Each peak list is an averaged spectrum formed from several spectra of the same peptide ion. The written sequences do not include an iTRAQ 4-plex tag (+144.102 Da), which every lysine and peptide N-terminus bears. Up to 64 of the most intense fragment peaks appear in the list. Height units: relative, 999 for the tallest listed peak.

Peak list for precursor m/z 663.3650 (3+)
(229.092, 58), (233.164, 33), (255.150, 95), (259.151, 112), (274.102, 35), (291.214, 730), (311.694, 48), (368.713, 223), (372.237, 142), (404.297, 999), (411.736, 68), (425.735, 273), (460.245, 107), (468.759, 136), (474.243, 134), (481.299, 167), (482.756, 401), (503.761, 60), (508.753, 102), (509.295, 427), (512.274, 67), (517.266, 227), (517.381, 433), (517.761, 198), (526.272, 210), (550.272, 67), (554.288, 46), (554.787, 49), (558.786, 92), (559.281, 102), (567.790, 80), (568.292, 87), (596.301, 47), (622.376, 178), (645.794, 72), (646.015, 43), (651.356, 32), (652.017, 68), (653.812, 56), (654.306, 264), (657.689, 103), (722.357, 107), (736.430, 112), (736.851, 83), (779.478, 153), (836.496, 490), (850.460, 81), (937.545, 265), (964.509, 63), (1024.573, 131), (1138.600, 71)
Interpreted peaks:
291.214  y1
404.297  y2
517.381  y3
779.478  y5
836.496  y6
937.545  y7
1024.573  y8
259.151  b1
372.237  b2
509.295  b3
255.150  b3++
622.376  b4
311.694  b4++
368.713  b5++
850.460  b6
425.735  b6++
964.509  b7
482.756  b7++
526.272  b8++
474.243  b7-NH3++
517.266  b8-H2O++
517.761  b8-NH3++
567.790  b9-H2O++
596.301  b10-H2O++
653.812  b11-H2O++
654.306  b11-NH3++
481.299  a3
657.689  precursor-NH3+++
229.092  internal-NN
274.102  internal-TGD
568.292  b9-H2O++ M+1
Rank 1: NIHLNNNSTGDFIIK, 0.99
Modifications: only the fixed ones | Formula: C82[13C]6H142N24[15N]2O26 | Monoisotopic mass: 1987.0731 Da | Share of listed intensity explained: 82% | Backbone bonds with an ion: 13 of 14 | Order not shown by the fragments: D11-F12

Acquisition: The biological material was derived from Plasmodium falciparum. Fragment ions were generated by HCD.